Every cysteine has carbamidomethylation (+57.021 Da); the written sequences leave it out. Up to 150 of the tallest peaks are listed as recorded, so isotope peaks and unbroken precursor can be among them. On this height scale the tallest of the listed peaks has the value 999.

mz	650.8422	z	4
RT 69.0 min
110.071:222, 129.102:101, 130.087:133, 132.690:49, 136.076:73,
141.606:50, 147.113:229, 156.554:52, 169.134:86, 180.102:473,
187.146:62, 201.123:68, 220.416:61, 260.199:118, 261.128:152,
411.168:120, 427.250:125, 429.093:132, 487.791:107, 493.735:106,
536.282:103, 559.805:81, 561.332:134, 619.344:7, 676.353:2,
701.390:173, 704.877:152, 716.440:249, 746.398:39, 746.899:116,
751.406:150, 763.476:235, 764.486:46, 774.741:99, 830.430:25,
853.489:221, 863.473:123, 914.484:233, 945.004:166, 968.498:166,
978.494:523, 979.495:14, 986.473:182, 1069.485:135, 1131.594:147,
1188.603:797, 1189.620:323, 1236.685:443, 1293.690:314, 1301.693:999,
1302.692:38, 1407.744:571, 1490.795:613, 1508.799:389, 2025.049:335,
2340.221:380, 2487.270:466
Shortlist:
1. IM(+15.99)TTLHGTDITVLGYDHSLQGAIK: 0.99
Modified residues: oxidation on M2; Molecular formula: C114H186N30O37S; Calculated mass: 2599.3316 Da; Matched intensity: 45%; Bond coverage: 12 of 23
Annotation:
H immonium 110.071
y1-18 129.102
y1-17 130.087
Y immonium 136.076
y1 147.113
int(TV) 201.123
y2 260.199
b2 261.128
y8^2+ 427.250
b9^2+ 493.735
y7 716.440
y14^2+ 751.406
y8 853.489
b9 986.473
y10 1131.594
y11 1188.603
y12 1301.693
y12 13C 1302.692
y19 2025.049
y22 2340.221
y23 2487.270

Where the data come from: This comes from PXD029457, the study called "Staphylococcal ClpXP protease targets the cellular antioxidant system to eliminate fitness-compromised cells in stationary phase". The sample comes from Staphylococcus aureus. 100 µg protein reduced (DTT), alkylated (iodoacetamide), trypsin digested, C18 cleaned; 500 ng on 50 cm PepMap C18 nanoLC, 155 min gradient; Orbitrap Fusion Lumos DDA, HCD, MS1 120k, MS2 30k. The sample was digested using trypsin. The spectra were recorded on Orbitrap Fusion Lumos.